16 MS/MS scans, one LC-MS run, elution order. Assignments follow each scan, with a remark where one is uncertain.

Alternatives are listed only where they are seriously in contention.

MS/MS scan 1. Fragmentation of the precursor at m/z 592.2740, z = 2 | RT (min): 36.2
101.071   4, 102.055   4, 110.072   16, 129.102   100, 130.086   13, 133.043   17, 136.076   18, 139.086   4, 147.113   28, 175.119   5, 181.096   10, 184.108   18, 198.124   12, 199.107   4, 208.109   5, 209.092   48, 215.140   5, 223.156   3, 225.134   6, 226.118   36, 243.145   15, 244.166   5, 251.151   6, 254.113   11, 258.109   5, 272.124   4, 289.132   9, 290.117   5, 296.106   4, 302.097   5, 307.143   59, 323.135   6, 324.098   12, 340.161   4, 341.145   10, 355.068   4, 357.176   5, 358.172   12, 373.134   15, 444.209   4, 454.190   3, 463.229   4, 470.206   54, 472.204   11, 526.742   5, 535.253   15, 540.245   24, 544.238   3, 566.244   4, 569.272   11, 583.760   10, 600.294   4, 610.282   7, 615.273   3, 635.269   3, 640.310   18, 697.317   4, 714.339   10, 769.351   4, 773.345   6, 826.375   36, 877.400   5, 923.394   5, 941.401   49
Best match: NKDGEAVYC[Carbamidomethyl]K
Estimated probability: 99%
Backbone bonds with an ion: 9 of 9
Assigned peaks: 129.102 = y1-H2O, 307.143 = y2, 470.206 = y3, 941.401 = y8, 826.375 = y7, 226.118 = b2-NH3, 147.113 = y1, 640.310 = y5, 136.076 = imm. Y, 133.043 = imm. C(cam), 243.145 = b2, 373.134 = int(DGEA), 535.253 = y9^2, 130.086 = y1-NH3, 358.172 = b3, 324.098 = int(YC[Carbamidomethyl]), 569.272 = y4, 583.760 = p-NH3^2, 341.145 = b3-NH3, 714.339 = b7, 289.132 = y2-H2O, 225.134 = b2-H2O, 290.117 = y2-NH3, 258.109 = int(GEA), 923.394 = y8-H2O, 526.742 = y9-NH3^2, 877.400 = b8, 302.097 = int(DGE), 357.176 = int(GEAV), 102.055 = imm. E, 340.161 = b3-H2O, 769.351 = y6, 296.106 = int(YC[Carbamidomethyl]-CO), 697.317 = b7-NH3, 615.273 = b6, 544.238 = b5

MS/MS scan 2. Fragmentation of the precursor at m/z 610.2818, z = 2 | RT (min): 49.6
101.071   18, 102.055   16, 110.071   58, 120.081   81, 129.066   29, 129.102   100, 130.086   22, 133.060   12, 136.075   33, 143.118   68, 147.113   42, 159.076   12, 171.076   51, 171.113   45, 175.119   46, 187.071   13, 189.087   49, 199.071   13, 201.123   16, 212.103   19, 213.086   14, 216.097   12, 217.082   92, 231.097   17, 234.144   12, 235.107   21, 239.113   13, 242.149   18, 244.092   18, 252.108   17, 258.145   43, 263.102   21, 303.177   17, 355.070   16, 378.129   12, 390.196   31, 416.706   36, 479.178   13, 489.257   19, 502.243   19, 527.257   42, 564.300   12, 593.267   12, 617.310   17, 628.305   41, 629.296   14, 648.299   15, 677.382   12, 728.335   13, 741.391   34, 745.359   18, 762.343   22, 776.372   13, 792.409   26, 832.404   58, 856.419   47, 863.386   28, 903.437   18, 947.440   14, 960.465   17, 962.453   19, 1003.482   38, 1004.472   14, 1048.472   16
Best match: unidentified

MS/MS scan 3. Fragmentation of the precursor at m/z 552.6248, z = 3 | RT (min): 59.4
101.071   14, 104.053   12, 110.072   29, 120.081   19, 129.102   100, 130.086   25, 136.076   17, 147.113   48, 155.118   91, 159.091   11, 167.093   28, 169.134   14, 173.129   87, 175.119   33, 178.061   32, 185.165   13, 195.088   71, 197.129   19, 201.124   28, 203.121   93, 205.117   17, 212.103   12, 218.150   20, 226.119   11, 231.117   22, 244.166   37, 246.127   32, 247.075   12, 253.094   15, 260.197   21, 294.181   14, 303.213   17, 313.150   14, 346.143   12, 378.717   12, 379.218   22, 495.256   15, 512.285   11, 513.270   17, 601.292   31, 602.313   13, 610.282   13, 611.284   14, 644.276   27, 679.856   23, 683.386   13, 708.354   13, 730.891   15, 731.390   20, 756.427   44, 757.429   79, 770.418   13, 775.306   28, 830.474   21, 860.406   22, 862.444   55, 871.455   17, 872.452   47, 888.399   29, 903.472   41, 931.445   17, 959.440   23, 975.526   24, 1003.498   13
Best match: GHPPVIEGDLQHDIK picked at isotope +1
Estimated probability: 70%
Assigned peaks: 129.102 = y1-H2O, 195.088 = b2, 147.113 = y1, 110.072 = imm. H, 167.093 = a2, 130.086 = y1-NH3, 260.197 = y2, 731.390 = y13^2 iso1, 495.256 = y4-NH3, 730.891 = y13^2, 101.071 = imm. Q, 512.285 = y4

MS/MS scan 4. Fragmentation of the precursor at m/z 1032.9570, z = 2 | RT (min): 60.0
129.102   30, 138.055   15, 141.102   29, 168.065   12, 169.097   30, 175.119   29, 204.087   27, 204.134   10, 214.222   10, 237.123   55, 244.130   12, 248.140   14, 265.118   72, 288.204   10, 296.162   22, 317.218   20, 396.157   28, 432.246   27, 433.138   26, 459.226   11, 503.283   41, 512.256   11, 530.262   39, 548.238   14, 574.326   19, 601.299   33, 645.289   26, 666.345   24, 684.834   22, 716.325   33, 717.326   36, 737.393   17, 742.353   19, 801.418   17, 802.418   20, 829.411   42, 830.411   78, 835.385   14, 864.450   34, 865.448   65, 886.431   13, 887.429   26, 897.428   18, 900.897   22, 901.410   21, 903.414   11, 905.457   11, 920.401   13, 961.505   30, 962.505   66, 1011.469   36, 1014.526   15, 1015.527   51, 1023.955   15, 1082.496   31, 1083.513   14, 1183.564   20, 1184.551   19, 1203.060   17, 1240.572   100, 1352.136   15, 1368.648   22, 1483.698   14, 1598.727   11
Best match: unidentified

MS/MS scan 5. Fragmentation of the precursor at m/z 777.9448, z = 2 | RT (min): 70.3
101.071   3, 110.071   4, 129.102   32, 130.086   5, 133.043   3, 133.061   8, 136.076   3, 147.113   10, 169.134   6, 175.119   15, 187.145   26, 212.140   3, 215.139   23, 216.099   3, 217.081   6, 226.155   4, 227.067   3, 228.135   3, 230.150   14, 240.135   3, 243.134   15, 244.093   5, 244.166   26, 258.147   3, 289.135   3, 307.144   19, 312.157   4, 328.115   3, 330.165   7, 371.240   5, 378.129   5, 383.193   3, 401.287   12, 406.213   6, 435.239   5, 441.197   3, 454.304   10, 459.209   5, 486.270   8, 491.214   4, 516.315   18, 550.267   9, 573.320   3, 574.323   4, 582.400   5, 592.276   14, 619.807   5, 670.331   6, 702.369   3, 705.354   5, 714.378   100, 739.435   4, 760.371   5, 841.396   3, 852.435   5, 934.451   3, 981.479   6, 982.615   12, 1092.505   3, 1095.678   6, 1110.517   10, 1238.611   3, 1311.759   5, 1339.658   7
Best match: IESELGTEIKPIPK picked at isotope +1
Estimated probability: 99%
Backbone bonds with an ion: 7 of 13
Assigned peaks: 129.102 = y1-H2O, 244.166 = y2, 215.139 = a2, 243.134 = b2, 147.113 = y1, 454.304 = y4, 330.165 = b3, 1095.678 = y10, 1311.759 = y12, 130.086 = y1-NH3, 582.400 = y5, 459.209 = b4, 226.155 = y2-H2O, 312.157 = b3-H2O, 441.197 = b4-H2O, 841.396 = b8-H2O

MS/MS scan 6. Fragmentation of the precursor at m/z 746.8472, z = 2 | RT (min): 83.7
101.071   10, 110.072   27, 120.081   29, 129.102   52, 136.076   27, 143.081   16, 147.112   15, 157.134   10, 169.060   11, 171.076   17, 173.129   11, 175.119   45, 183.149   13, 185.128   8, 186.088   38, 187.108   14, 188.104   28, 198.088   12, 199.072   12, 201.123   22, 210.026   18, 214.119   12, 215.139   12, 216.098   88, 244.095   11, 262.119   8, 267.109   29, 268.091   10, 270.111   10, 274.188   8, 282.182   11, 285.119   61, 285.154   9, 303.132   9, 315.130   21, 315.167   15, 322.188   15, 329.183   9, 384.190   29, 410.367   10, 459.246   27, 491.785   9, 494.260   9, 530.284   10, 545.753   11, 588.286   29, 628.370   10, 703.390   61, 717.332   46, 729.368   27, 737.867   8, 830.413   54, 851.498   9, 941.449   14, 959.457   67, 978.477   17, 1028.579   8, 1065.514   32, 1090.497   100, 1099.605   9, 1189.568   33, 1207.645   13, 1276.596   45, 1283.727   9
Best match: NTSVMEIEEHFR picked at isotope +1
Estimated probability: 99%
Backbone bonds with an ion: 10 of 11
Assigned peaks: 1090.497 = y8, 216.098 = b2, 959.457 = y7, 285.119 = b3-H2O, 830.413 = y6, 717.332 = y5, 1276.596 = y10, 175.119 = y1, 1189.568 = y9, 120.081 = imm. F, 267.109 = int(EH), 588.286 = y4, 384.190 = b4-H2O, 188.104 = a2, 459.246 = y3, 110.072 = imm. H, 322.188 = y2, 187.108 = int(SV), 941.449 = y7-H2O, 198.088 = b2-H2O, 199.072 = b2-NH3, 545.753 = y8^2, 303.132 = b3

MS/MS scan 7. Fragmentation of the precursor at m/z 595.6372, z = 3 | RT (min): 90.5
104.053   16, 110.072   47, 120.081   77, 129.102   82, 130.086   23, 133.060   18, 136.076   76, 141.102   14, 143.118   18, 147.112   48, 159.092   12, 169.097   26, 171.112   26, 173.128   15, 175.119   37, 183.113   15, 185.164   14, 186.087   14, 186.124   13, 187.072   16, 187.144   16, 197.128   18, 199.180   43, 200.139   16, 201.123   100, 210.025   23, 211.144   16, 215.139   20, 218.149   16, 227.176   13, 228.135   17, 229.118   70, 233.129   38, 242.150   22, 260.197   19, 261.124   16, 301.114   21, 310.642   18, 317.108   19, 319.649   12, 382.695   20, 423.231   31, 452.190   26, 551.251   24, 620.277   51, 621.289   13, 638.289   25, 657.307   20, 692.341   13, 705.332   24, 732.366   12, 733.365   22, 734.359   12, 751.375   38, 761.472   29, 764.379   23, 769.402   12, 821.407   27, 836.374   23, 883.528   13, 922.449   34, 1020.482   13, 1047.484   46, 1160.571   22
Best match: DLLPYGFAIHHAGMNK picked at isotope +1
Estimated probability: 40%
Assigned peaks: 201.123 = a2, 129.102 = y1-H2O, 120.081 = imm. F, 136.076 = imm. Y, 229.118 = b2, 147.112 = y1, 110.072 = imm. H, 130.086 = y1-NH3, 657.307 = y6, 104.053 = imm. M

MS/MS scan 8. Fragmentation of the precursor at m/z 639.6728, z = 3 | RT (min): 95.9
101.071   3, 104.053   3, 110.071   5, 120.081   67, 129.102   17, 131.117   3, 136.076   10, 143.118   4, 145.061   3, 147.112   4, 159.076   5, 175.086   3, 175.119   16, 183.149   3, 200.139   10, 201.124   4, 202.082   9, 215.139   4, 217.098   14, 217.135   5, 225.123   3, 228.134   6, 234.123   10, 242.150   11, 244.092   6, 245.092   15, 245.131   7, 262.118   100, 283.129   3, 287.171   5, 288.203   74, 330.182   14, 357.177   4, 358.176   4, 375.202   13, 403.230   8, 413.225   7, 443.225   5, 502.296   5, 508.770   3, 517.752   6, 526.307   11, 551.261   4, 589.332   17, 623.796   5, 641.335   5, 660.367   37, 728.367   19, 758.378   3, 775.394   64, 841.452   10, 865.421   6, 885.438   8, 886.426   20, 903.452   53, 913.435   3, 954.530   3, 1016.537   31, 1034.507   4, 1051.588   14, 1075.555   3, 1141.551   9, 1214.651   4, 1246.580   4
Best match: SGGLGAMKYPLLSDITHR picked at isotope +1
Estimated probability: 99%
Backbone bonds with an ion: 12 of 17
Assigned peaks: 728.367 = y6, 175.119 = y1, 1051.588 = y9, 526.307 = y4, 136.076 = imm. Y, 841.452 = y7, 202.082 = b3, 413.225 = y3, 865.421 = b9, 641.335 = y5, 110.071 = imm. H, 443.225 = b6, 1214.651 = y10, 954.530 = y8, 104.053 = imm. M, 145.061 = b2, 1075.555 = b11

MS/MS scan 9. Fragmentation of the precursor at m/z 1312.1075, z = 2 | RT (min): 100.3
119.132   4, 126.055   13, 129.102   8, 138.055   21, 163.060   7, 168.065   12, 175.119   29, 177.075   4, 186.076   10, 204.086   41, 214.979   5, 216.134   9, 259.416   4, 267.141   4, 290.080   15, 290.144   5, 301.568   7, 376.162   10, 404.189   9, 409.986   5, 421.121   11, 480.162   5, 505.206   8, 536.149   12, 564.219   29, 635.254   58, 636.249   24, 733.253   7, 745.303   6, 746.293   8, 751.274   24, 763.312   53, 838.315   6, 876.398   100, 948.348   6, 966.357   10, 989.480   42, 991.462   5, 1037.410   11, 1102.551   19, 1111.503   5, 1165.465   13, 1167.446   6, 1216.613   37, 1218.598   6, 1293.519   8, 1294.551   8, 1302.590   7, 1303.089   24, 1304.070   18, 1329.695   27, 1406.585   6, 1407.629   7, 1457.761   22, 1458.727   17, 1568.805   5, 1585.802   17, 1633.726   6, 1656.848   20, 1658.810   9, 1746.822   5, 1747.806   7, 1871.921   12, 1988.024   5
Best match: unidentified

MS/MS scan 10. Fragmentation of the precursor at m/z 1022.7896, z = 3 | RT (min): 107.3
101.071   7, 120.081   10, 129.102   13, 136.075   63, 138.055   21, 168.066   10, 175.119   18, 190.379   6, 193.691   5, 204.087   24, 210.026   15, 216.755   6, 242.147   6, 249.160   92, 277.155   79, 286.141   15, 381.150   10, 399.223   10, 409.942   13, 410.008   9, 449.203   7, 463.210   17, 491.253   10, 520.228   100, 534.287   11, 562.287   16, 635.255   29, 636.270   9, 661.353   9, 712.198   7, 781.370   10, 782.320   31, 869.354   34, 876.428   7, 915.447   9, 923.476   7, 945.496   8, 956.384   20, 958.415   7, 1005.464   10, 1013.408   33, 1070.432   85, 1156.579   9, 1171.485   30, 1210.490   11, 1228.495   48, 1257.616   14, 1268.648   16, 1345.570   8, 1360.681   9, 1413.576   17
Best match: IYVDAVINHMTGSYSGQGTGGSSFDGGAC[Carbamidomethyl]R picked at isotope +2
Estimated probability: 98%
Backbone bonds with an ion: 18 of 29
Assigned peaks: 520.228 = y5, 249.160 = a2, 1070.432 = y11, 277.155 = b2, 136.075 = imm. Y, 1228.495 = y13, 869.354 = y8, 1013.408 = y10, 782.320 = y7, 1171.485 = y12, 635.255 = y6, 956.384 = y9, 175.119 = y1, 1413.576 = y15, 463.210 = y4, 562.287 = b5, 286.141 = int(VDA), 1257.616 = b11, 1210.490 = y13-H2O, 534.287 = a5, 491.253 = b4, 120.081 = imm. F, 399.223 = int(DAVI), 1156.579 = b10, 661.353 = b6, 449.203 = int(YVDA), 101.071 = imm. Q

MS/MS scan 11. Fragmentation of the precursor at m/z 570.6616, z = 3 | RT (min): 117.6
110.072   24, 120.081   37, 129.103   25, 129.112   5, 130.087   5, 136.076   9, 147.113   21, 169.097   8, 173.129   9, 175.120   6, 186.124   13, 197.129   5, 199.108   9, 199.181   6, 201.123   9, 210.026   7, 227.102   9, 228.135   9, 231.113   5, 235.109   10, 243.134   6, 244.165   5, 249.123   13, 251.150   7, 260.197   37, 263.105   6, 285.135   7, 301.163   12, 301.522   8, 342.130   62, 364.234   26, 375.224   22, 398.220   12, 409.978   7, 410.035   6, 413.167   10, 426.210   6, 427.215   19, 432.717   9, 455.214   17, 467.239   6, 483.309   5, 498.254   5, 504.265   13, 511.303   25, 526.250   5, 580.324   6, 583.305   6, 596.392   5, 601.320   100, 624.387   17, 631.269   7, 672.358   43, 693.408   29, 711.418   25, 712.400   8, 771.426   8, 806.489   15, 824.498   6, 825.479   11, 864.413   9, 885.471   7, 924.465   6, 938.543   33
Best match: ILHFLSLNVAPEDLK picked at isotope +1
Estimated probability: 99%
Backbone bonds with an ion: 12 of 14
Assigned peaks: 601.320 = y5, 342.130 = int(PED), 672.358 = y6, 120.081 = imm. F, 260.197 = y2, 938.543 = b8, 693.408 = b6-H2O, 364.234 = b3, 511.303 = b4, 711.418 = b6, 129.103 = y1-H2O, 110.072 = imm. H, 375.224 = y3, 147.113 = y1, 624.387 = b5, 455.214 = int(PEDL), 806.489 = b7-H2O, 504.265 = y4, 301.163 = y5^2, 398.220 = int(LHF), 413.167 = int(APED), 228.135 = int(LN), 227.102 = int(PE), 201.123 = int(LS), 173.129 = int(LS-CO), 199.108 = int(PE-CO), 771.426 = y7, 169.097 = int(AP), 285.135 = int(HF), 251.150 = int(LH), 885.471 = y8, 199.181 = a2, 824.498 = b7, 583.305 = y5-H2O, 130.087 = y1-NH3, 596.392 = a5, 483.309 = a4

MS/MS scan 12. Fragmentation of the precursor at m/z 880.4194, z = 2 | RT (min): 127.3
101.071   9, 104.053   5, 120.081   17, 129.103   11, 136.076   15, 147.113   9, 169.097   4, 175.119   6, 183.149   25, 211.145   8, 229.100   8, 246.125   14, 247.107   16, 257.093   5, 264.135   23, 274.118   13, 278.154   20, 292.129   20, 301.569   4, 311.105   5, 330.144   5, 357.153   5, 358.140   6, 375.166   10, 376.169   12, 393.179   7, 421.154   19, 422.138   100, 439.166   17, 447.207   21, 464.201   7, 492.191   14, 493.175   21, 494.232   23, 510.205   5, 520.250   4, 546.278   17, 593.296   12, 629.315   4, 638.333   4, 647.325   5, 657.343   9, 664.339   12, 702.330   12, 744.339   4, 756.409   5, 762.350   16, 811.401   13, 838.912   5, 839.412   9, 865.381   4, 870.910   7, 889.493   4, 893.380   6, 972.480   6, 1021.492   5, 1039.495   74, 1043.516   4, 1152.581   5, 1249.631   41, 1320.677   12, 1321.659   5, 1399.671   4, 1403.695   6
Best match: QYM[Oxidation]APLPMFAVTDMK picked at isotope +1
Estimated probability: 99%
Backbone bonds with an ion: 12 of 14
Assigned peaks: 422.138 = b3-NH3, 1039.495 = y9, 1249.631 = y11, 183.149 = int(PL-CO), 264.135 = a2, 494.232 = y4, 493.175 = b4-NH3, 447.207 = int(PMFA), 278.154 = y2, 292.129 = b2, 421.154 = b3-H2O, 439.166 = b3, 120.081 = imm. F, 546.278 = int(PMFAV), 136.076 = imm. Y, 492.191 = b4-H2O, 811.401 = y7, 274.118 = b2-H2O, 702.330 = b6-H2O, 664.339 = y6, 593.296 = y5, 1320.677 = y12, 376.169 = int(PMF), 129.103 = y1-H2O, 375.166 = y3-H2O, 101.071 = a1, 657.343 = int(PLPMFA), 147.113 = y1, 211.145 = int(PL), 229.100 = int(PM), 393.179 = y3, 870.910 = p-H2O^2, 311.105 = int(YM[Oxidation]), 1021.492 = y9-H2O, 104.053 = imm. M, 1152.581 = y10, 647.325 = int(PMFAVT), 510.205 = b4, 520.250 = y9^2, 169.097 = int(AP)

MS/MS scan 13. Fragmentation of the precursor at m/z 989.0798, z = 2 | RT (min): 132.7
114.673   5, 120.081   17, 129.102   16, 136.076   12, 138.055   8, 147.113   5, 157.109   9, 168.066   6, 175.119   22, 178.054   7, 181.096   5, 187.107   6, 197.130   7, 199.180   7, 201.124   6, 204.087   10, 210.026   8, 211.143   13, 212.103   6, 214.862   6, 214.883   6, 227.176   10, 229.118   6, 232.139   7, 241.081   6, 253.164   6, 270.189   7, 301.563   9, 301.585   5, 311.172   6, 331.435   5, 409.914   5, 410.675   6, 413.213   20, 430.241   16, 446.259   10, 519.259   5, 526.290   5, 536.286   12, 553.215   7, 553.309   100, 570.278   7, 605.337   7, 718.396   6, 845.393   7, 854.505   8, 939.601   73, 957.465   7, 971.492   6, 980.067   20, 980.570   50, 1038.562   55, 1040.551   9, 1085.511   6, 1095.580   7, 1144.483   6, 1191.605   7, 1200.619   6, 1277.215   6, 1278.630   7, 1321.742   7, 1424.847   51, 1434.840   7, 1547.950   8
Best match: not identified

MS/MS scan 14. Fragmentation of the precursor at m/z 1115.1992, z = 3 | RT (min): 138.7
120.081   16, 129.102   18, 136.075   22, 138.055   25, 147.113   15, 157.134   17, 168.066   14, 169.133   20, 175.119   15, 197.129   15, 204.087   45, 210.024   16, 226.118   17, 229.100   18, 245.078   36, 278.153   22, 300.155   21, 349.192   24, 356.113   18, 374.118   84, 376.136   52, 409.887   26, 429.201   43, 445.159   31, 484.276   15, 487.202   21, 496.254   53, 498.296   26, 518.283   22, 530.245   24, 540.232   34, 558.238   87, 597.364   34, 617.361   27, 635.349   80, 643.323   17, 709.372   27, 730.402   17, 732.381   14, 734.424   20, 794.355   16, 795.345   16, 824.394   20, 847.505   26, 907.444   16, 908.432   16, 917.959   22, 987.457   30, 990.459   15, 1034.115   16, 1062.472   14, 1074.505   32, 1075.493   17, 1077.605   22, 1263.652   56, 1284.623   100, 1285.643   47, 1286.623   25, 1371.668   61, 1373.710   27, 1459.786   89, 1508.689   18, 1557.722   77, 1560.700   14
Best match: NDKSYWLSTNAPMPM[Oxidation]MPVGETEIVPYISR picked at isotope +1
Estimated probability: 45%
Next best: NDKSYWLSTNAPMPMM[Oxidation]PVGETEIVPYISR picked at isotope +1 [40%]; NDKSYWLSTNAPMP[Oxidation]MMPVGETEIVPYISR picked at isotope +1 [5%]
Positional isomers that this scan does not fully resolve.
Assigned peaks for the leading candidate: 1459.786 = y13, 635.349 = y5, 1263.652 = y11, 376.136 = int(MPM[Oxidation]), 847.505 = y7, 136.075 = imm. Y, 1077.605 = y9, 917.959 = y16^2, 734.424 = y6, 1508.689 = b13, 730.402 = y13^2, 907.444 = b7, 794.355 = b6, 175.119 = y1

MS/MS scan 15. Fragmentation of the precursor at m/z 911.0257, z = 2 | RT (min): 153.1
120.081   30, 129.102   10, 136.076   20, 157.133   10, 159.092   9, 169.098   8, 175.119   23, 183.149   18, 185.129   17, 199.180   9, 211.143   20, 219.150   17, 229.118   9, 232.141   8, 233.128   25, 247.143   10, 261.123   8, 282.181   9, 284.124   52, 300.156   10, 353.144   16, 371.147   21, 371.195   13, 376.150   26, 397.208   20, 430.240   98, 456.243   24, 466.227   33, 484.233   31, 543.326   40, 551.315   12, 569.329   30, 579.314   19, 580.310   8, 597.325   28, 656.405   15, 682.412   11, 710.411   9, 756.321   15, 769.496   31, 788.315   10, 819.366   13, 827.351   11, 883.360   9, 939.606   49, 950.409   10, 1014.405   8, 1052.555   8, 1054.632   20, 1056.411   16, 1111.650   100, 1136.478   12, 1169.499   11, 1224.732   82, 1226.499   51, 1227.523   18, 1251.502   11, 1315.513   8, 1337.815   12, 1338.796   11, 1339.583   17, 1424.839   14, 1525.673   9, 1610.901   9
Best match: not identified

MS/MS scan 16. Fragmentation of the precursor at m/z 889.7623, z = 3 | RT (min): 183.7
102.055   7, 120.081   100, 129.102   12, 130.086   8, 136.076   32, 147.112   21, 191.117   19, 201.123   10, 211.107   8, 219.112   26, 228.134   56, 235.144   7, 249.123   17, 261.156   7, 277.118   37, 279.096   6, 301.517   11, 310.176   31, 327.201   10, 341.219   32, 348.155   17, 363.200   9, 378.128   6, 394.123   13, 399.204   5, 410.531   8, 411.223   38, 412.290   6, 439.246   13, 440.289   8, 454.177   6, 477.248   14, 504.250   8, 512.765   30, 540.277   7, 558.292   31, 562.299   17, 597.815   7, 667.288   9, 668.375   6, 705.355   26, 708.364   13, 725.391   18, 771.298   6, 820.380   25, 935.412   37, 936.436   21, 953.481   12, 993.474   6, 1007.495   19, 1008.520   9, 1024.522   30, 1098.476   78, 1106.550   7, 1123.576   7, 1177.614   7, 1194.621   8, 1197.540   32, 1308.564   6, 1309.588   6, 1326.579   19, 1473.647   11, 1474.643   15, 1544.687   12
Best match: unidentified

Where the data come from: The sample under study is from Dreissena rostriformis bugensis. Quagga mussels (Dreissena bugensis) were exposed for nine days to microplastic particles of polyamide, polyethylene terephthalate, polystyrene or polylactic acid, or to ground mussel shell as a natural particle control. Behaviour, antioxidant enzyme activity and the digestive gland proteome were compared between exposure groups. Recorded for this sample: material: digestive gland. Enzymatic digestion was performed using trypsin. Measurements were performed with Q Exactive HF-X as the instrument.